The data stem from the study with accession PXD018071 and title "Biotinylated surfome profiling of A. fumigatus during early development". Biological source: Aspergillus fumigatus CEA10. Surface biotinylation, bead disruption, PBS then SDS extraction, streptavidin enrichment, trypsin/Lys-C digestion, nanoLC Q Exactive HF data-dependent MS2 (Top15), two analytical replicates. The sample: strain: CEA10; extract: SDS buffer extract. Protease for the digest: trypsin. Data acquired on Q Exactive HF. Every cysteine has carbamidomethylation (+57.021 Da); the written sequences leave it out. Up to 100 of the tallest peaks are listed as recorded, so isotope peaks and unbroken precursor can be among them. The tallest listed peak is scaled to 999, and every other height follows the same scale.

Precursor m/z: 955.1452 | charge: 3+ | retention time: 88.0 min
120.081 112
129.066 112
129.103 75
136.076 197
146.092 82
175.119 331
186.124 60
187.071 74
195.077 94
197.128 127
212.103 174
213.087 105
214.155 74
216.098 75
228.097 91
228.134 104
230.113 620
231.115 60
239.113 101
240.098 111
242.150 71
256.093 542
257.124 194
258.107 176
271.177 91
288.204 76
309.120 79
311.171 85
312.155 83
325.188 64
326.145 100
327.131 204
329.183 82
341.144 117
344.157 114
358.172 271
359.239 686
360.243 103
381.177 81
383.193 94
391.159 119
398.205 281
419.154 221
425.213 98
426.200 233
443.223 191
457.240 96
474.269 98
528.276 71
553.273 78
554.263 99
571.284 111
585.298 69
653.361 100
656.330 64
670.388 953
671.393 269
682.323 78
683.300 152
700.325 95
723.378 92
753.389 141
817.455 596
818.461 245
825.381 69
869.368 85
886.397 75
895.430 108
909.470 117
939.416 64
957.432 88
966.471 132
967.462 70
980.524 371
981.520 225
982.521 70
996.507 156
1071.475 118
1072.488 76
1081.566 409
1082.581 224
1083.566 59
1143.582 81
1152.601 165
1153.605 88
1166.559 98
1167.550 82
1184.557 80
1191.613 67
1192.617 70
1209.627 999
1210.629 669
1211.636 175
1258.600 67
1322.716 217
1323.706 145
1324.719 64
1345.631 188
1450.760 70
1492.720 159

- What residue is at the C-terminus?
  That is arginine (R).

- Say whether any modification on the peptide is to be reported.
  The answer is no.

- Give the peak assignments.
  120.081 F immonium | 129.066 int(AG) | 136.076 Y immonium | 175.119 y1 | 187.071 int(EG) | 197.128 int(PV) | 212.103 b2-H2O | 213.087 b2-NH3 | 214.155 int(QI-CO) | 216.098 int(TN) | 228.134 int(VQ) | 230.113 b2 | 231.115 b2 isotope | 240.098 int(QE-H2O) | 242.150 int(QI) | 257.124 int(QQ) | 258.107 int(QE) | 271.177 y2-NH3 | 288.204 y2 | 312.155 int(PVD) | 326.145 b3-H2O | 327.131 b3-NH3 | 329.183 int(GGIT) | 344.157 b3 | 358.172 int(TQQ) | 359.239 y3 | 360.243 y3 isotope | 383.193 int(PVDA) | 425.213 b4-H2O | 426.200 b4-NH3 | 443.223 b4 | 457.240 y4-NH3 | 474.269 y4 | 553.273 b5-H2O | 554.263 b5-NH3 | 571.284 b5 | 653.361 y6-NH3 | 670.388 y6 | 671.393 y6 isotope | 682.323 b6-H2O | 683.300 b6-NH3 | 700.325 b6 | 817.455 y7 | 818.461 y7 isotope | 869.368 b8-NH3 | 886.397 b8 | 939.416 b9-H2O | 957.432 b9 | 980.524 y8 | 981.520 y8 isotope | 982.521 y8 2nd isotope | 1071.475 b11 | 1072.488 b11 isotope | 1081.566 y9 | 1152.601 y10 | 1153.605 y10 isotope | 1166.559 b12-H2O | 1184.557 b12 | 1191.613 y11-H2O | 1192.617 y11-NH3 | 1209.627 y11 | 1210.629 y11 isotope | 1211.636 y11 2nd isotope | 1322.716 y12 | 1450.760 y13

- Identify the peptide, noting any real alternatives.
  1. QTNVQEGEAGGITQQIGATYFPVDALR (almost certain, 99%)

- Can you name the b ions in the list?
  b2, b3, b4, b5, b6, b8, b9, b11 and b12.

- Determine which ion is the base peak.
  Ion: y11. m/z: 1209.627. Corresponds to the last 11 residues (GATYFPVDALR), charge 1+.